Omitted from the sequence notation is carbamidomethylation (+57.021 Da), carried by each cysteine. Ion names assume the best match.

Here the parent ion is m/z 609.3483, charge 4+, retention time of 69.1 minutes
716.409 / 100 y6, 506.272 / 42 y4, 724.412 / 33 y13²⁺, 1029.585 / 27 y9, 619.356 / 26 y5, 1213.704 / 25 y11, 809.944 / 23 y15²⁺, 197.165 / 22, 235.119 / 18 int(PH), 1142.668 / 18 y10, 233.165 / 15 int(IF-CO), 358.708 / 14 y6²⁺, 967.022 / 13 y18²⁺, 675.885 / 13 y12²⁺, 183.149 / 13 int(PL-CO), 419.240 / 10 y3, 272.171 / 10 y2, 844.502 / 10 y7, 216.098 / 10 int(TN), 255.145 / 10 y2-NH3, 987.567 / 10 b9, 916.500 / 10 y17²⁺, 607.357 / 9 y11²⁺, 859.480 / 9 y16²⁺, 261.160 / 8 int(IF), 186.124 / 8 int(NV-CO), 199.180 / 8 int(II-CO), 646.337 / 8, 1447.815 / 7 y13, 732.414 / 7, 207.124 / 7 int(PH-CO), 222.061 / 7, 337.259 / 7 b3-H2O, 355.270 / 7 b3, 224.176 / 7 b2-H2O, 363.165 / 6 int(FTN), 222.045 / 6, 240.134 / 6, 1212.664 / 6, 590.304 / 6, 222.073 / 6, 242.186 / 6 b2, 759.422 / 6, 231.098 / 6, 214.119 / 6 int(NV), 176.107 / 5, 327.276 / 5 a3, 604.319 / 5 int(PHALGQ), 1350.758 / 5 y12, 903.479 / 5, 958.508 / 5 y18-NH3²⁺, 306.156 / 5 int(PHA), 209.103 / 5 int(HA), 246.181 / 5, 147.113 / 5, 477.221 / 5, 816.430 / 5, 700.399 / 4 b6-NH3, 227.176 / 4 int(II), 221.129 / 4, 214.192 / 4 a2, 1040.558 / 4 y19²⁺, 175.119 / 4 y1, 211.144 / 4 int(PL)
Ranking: {"KIIFTNVGNPHALGQKPLSFPR": "very strong"}
PTMs: none; Theoretical neutral mass: 2433.3645 Da; Mass error: -0.2 ppm; Explained intensity: 83%; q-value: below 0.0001; Protein: Alanine aminotransferase 2 (KK1_012566, A0A151TGW4); Species: Cajanus cajan

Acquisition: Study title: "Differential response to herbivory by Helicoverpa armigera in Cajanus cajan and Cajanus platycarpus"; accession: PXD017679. Derived from Cajanus cajan. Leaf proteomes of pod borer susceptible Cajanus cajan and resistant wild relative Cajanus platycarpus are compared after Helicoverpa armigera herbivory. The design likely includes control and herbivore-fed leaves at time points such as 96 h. Conditions of this sample: material: leaf. Protease used: trypsin. MS/MS acquired on Q Exactive HF.